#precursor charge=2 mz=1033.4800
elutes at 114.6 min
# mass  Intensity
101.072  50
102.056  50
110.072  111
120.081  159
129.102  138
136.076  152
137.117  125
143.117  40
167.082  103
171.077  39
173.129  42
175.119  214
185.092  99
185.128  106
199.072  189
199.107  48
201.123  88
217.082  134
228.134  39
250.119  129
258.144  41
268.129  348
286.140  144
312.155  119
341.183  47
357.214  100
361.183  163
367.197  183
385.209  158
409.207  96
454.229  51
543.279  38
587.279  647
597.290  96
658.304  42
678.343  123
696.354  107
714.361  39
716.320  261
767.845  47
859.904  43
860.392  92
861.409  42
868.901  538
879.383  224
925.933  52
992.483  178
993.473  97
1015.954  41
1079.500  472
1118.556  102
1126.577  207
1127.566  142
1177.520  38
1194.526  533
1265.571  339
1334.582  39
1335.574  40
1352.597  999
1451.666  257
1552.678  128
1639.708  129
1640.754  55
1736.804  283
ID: ESLPSTVSAN(+0.98)SLYEPEGER, almost certain, 99%
Calculated mass: 2064.9488 Da
Intensity explained: 72%
From protein: Arf-GAP with coiled-coil, ANK repeat and PH domain-containing protein 2 (ACAP2, Q15057)
Residues: 574-592
Observed mass: 2064.945 Da
Residues whose order the peaks leave open: E1-S2, P4-T6, S11-L12, P15-E16, G17-E18
Fragment assignments: a1 (102.06), immonium Y (136.08), int PS-H2O (167.08), int SL-CO (173.13), y1 (175.12), int PS (185.09), b2-H2O (199.07), int SL (201.12), b2 (217.08), int VSA (258.14), int PST-H2O (268.13), int PST (286.14), b3-H2O (312.16), y3 (361.18), int SLPS (385.21), b4-H2O (409.21), int PSTVSA (543.28), y5 (587.28), b6-H2O (597.29), b7-H2O (696.35), b7 (714.36), y6 (716.32), y16-H2O++ (859.90), y16-NH3++ (860.39), y16++ (868.90), y7 (879.38), y9 (1079.50), y10 (1194.53), y11 (1265.57), y12-H2O (1334.58), y12-NH3 (1335.57), y12 (1352.60), y13 (1451.67), y16 (1736.80)

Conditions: Organism: Homo sapiens. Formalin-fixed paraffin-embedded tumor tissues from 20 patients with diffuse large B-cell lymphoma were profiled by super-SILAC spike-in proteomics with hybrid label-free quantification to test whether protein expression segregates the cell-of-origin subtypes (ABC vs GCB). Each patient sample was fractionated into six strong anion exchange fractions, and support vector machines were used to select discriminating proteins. Sample details: material: formalin-fixed paraffin-embedded tumor tissue; clinical group: diffuse large B-cell lymphoma; mixed: patient tumor and super-SILAC cell line standard; extract: tryptic peptides, strong anion exchange fractionation. The digesting enzyme was trypsin. Fragmented by HCD.